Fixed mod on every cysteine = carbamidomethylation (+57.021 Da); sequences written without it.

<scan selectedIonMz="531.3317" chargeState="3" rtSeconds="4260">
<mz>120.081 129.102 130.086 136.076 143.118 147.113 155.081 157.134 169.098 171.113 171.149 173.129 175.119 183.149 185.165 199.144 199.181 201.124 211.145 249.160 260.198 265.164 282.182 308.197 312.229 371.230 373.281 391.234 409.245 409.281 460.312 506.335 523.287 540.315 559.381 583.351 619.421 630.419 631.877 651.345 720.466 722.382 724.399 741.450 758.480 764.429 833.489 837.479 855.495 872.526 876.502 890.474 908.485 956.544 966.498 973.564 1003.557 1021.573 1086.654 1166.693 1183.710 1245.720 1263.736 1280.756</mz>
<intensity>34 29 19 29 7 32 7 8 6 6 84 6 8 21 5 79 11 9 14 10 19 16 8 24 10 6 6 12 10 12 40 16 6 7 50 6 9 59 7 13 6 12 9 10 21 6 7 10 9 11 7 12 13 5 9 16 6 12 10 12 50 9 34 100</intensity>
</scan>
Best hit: VVLPPLTNQAVSLIK
P(correct): 0.99
Calculated mass: 1590.9709 Da
Precursor mass error: +1.5 ppm
Intensity explained: 75%
Backbone bonds with an ion: 13 of 14
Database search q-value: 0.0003
Order taken from the database: none
Fragment matches: 129.10 = y1-H2O, 130.09 = y1-NH3, 143.12 = int AV-CO, 147.11 = y1, 171.11 = int AV, 171.15 = a2, 173.13 = int SL-CO, 183.15 = int LP-CO, 199.14 = b2, 201.12 = int SL, 211.15 = int LP, 260.20 = y2, 308.20 = int LPP, 312.23 = b3, 371.23 = y7-NH3++, 373.28 = y3, 409.25 = int PPLT, 409.28 = b4, 460.31 = y4, 506.34 = b5, 523.29 = int PPLTN, 559.38 = y5, 583.35 = y11-H2O++, 619.42 = b6, 630.42 = y6, 631.88 = y12-H2O++, 651.35 = int PPLTNQ, 720.47 = b7, 741.45 = y7-NH3, 758.48 = y7, 855.50 = y8-NH3, 872.53 = y8, 956.54 = y9-NH3, 973.56 = y9, 1086.65 = y10, 1183.71 = y11, 1263.74 = y12-NH3, 1280.76 = y12

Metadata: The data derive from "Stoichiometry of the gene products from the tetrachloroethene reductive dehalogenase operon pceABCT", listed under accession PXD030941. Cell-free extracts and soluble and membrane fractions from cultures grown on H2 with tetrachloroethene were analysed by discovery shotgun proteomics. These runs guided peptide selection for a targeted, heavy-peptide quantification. Digestion of the proteins employed trypsin. Instrument of acquisition: Orbitrap Exploris 480.